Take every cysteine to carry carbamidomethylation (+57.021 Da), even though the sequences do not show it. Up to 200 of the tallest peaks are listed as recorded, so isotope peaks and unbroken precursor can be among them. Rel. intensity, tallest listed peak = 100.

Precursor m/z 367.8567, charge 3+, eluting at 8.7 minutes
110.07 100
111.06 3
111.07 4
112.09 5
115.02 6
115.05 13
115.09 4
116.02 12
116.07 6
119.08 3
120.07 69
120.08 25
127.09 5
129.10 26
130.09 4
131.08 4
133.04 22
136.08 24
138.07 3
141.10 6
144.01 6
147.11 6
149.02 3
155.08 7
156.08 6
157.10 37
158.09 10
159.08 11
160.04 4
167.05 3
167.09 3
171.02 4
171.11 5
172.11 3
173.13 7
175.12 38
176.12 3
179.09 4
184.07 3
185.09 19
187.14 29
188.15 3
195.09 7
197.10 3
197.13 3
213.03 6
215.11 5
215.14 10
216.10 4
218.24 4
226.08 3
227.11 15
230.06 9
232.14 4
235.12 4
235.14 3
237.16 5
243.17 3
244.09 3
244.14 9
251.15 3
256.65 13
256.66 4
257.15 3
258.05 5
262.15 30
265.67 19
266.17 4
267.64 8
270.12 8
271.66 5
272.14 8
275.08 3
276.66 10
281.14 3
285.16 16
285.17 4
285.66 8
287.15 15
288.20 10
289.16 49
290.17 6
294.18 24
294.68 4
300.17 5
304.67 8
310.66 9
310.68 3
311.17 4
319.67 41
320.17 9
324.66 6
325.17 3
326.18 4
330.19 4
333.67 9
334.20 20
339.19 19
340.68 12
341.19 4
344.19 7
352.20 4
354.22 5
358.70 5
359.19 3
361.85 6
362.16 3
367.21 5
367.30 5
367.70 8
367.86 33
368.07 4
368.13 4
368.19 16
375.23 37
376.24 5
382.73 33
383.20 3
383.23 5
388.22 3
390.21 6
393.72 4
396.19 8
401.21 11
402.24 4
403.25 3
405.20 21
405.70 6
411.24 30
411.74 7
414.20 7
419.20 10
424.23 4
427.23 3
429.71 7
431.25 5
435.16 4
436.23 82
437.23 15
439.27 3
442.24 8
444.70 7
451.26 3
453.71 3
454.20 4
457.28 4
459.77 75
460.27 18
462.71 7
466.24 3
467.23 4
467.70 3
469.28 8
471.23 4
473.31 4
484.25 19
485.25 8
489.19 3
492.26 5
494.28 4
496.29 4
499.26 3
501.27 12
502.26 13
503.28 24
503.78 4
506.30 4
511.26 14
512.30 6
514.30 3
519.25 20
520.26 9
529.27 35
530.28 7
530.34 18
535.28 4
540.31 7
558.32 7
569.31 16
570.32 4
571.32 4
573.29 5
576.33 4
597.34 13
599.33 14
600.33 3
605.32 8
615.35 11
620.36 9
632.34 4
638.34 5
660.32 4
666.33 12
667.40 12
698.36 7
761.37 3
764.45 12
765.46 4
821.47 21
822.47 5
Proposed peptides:
#1 SRPTSHFGGR 0.99
Molecular formula: C46H72N18O14 | Calculated monoisotopic mass: 1100.5475 Da | Bond coverage: 8 of 9 | Protein: GATA-4/5/6 transcription factors (A0A0F7SIR1) | Position in protein: 50-59 | Species: Phaffia rhodozyma | Precursor neutral mass: 1100.548 Da
Fragment assignments: [(110.07, "imm(H)"), (111.07, "imm(H) 13C"), (112.09, "imm(R-NH3)"), (120.08, "imm(F)"), (158.09, "y1-NH3"), (175.12, "y1"), (176.12, "y1 13C"), (215.11, "y2-NH3"), (227.11, "b2-NH3"), (232.14, "y2"), (244.14, "b2"), (272.14, "y3-NH3"), (287.15, "y5++"), (289.16, "y3"), (290.17, "y3 13C"), (324.66, "b6-H2O++"), (325.17, "b6-H2O++ 13C"), (333.67, "b6++"), (341.19, "b3"), (361.85, "parent-H2O+++"), (367.86, "parent+++"), (368.19, "parent+++ 13C"), (419.20, "y4-NH3"), (424.23, "b4-H2O"), (429.71, "y8++"), (436.23, "y4"), (437.23, "y4 13C"), (442.24, "b4"), (511.26, "b5-H2O"), (529.27, "b5"), (530.28, "b5 13C"), (573.29, "y5"), (638.34, "a6"), (660.32, "y6"), (666.33, "b6"), (761.37, "y7")]

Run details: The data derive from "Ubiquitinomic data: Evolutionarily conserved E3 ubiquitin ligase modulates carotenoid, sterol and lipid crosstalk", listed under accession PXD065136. This sample is of Phaffia rhodozyma origin. Sample conditions: strain: CBS 6938; genotype: wild type; material: cells; time: 12 h culture; extract: K-ε-GG ubiquitin remnant peptide enrichment. Peptides were generated by digestion with trypsin. The fragmentation method was HCD, and the measurements were made on Q Exactive HF-X.